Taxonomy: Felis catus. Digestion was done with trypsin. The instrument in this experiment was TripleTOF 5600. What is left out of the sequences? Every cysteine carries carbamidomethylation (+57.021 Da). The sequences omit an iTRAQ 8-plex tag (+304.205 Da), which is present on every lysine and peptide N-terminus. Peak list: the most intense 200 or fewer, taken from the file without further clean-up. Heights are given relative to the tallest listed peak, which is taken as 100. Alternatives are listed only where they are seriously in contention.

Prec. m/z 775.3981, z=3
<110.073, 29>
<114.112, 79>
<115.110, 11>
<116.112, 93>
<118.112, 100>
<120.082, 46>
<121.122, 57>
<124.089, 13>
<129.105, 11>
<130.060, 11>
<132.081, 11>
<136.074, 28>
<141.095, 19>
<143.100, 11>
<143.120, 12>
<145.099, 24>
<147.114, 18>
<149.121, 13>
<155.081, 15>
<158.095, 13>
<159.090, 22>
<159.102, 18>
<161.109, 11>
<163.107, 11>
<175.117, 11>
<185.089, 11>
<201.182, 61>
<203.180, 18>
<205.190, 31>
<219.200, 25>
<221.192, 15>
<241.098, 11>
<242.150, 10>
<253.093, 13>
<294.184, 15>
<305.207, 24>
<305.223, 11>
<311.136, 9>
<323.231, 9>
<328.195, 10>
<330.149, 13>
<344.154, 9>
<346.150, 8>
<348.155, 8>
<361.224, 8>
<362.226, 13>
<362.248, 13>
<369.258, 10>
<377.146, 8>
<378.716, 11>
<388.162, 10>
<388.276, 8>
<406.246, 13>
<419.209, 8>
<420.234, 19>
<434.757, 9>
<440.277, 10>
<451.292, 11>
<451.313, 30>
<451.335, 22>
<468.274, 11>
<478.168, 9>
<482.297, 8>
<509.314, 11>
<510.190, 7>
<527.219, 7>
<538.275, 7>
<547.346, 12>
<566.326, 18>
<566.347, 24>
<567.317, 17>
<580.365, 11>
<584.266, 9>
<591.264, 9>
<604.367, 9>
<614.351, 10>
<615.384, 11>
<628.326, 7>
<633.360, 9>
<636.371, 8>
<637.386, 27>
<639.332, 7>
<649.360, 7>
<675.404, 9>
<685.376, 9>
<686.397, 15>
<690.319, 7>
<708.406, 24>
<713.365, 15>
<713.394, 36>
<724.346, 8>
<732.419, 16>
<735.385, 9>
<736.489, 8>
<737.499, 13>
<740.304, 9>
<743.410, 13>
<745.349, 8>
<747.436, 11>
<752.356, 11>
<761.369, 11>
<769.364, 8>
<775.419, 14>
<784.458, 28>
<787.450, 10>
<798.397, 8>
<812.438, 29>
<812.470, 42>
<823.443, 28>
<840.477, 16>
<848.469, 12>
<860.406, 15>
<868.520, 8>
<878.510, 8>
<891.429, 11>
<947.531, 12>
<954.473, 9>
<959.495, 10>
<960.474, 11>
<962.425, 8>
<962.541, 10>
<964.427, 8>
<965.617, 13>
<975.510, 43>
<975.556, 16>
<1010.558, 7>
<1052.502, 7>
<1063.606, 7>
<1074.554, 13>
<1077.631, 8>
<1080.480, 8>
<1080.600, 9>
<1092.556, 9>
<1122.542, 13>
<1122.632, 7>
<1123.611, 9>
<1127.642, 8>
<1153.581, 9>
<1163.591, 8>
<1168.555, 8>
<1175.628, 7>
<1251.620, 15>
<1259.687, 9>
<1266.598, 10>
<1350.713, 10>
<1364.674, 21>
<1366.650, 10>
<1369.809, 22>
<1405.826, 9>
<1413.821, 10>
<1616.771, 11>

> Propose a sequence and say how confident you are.
GFGFVYFQNHDAADK
Assignment confidence: firm, 99%

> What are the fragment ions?
immonium H (110.073); reporter (114.112); reporter (115.110); reporter (116.112); reporter (118.112); reporter (121.122); immonium Y (136.074); y1 (451.313); b3 (566.326); y2 (566.347); y3 (637.386); y4 (708.406); b4 (713.394); b5 (812.470); y5 (823.443); a6 (947.531); b6 (975.510); y7 (1074.554); b9 (1364.674); b11 (1616.771)

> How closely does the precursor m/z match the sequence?
The expected m/z is 775.4022, making the error -5.3 ppm.

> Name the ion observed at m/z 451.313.
m/z 451.313 is identified as y1, representing the last residue (K), charge 1+.

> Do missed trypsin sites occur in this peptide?
None.

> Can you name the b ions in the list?
b3, b4, b5, b6, b9 and b11.